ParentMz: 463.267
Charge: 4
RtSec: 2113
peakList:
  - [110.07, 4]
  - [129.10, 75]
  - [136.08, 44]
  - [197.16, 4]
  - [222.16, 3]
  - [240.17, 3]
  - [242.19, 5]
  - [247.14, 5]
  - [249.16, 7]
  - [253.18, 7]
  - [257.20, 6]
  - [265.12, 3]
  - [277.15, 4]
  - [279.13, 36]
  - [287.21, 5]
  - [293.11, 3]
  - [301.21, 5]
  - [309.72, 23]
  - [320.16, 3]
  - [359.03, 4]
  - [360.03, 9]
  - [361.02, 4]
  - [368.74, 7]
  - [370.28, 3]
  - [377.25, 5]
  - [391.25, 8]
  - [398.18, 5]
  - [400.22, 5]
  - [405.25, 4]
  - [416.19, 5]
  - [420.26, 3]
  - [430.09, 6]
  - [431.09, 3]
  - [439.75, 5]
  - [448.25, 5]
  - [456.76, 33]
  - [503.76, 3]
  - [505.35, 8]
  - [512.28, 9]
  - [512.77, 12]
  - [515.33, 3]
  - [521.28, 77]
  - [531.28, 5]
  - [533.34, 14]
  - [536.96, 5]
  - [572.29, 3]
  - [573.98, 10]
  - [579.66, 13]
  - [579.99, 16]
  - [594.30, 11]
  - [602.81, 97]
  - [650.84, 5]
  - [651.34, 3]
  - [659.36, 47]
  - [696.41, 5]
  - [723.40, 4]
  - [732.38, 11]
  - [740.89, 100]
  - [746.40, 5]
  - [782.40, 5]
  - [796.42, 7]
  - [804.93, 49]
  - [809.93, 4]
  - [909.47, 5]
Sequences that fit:
1. LKKYLYEIARRHPY | 99%
Modifications: none | Formula: C88H136N24O20 | Theoretical neutral mass: 1849.0363 Da | Matched intensity: 74% | Backbone bonds with an ion: 11 of 13 | Taxon: Homo sapiens | Measured neutral mass: 1849.039 Da | Order not fixed by the main ion series: A9-R10, P13-Y14
Annotation: immonium H = 110.07 | immonium Y = 136.08 | b2 = 242.19 | int. YL-CO = 249.16 | int. KK = 257.20 | int. YE-CO = 265.12 | int. YL = 277.15 | y2 = 279.13 | int. YE = 293.11 | b3 = 370.28 | y3-H2O = 398.18 | y6++ = 400.22 | b6++ = 405.25 | y3 = 416.19 | int. KKY = 420.26 | y7-NH3++ = 448.25 | y7++ = 456.76 | a4 = 505.35 | y8-H2O++ = 512.28 | y8-NH3++ = 512.77 | b4-H2O = 515.33 | y8++ = 521.28 | b4 = 533.34 | y12+++ = 536.96 | y4 = 572.29 | y13+++ = 579.66 | y13+++ isotope = 579.99 | y9-NH3++ = 594.30 | y9++ = 602.81 | y10-NH3++ = 650.84 | y10++ = 659.36 | y11-NH3++ = 732.38 | y11++ = 740.89 | y6-NH3 = 782.40 | y12-NH3++ = 796.42 | y12++ = 804.93

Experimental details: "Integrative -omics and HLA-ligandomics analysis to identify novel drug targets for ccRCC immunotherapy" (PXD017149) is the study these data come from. The sample was sourced from Homo sapiens. Peptides analyzed as is, no protease digest. Mass spectrometer: LTQ Orbitrap. Fragmentation method: HCD.